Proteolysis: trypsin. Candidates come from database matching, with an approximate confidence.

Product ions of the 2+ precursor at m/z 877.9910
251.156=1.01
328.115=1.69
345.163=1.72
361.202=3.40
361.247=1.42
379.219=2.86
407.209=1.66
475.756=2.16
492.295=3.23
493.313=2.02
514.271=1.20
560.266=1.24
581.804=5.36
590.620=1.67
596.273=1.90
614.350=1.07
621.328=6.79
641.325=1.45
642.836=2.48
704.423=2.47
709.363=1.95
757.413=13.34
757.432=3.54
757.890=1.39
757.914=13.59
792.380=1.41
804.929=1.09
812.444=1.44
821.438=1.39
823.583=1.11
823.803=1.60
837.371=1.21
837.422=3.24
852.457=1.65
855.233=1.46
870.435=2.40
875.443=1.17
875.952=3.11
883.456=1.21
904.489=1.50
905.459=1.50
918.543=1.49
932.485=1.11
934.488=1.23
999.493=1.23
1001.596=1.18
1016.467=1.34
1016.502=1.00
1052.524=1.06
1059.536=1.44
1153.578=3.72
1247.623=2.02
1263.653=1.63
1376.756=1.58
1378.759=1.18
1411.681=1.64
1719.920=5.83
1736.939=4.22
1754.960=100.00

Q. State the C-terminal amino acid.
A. K (lysine).

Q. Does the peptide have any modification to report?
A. None to report.

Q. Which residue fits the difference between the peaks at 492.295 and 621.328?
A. The spacing of 129.033 matches glutamate (E), whose residue mass is 129.043.

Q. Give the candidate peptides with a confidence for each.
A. LQHLEDTLTTELITK - secure

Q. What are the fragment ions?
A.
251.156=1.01 none
328.115=1.69 none
345.163=1.72 none
361.202=3.40 b3-H2O
361.247=1.42 y3
379.219=2.86 none
407.209=1.66 none
475.756=2.16 b8^2+
492.295=3.23 b4
493.313=2.02 none
514.271=1.20 none
560.266=1.24 none
581.804=5.36 none
590.620=1.67 none
596.273=1.90 none
614.350=1.07 none
621.328=6.79 b5
641.325=1.45 b11^2+
642.836=2.48 none
704.423=2.47 y6
709.363=1.95 none
757.413=13.34 y13^2+
757.432=3.54 none
757.890=1.39 none
757.914=13.59 y13^2+ 13C
792.380=1.41 none
804.929=1.09 b14^2+
812.444=1.44 y14-H2O^2+
821.438=1.39 y14^2+
823.583=1.11 none
823.803=1.60 none
837.371=1.21 none
837.422=3.24 b7
852.457=1.65 none
855.233=1.46 none
870.435=2.40 none
875.443=1.17 none
875.952=3.11 none
883.456=1.21 none
904.489=1.50 none
905.459=1.50 none
918.543=1.49 y8
932.485=1.11 b8-H2O
934.488=1.23 none
999.493=1.23 none
1001.596=1.18 y9-H2O
1016.467=1.34 none
1016.502=1.00 none
1052.524=1.06 none
1059.536=1.44 none
1153.578=3.72 none
1247.623=2.02 none
1263.653=1.63 y11
1376.756=1.58 y12
1378.759=1.18 none
1411.681=1.64 none
1719.920=5.83 none
1736.939=4.22 none
1754.960=100.00 precursor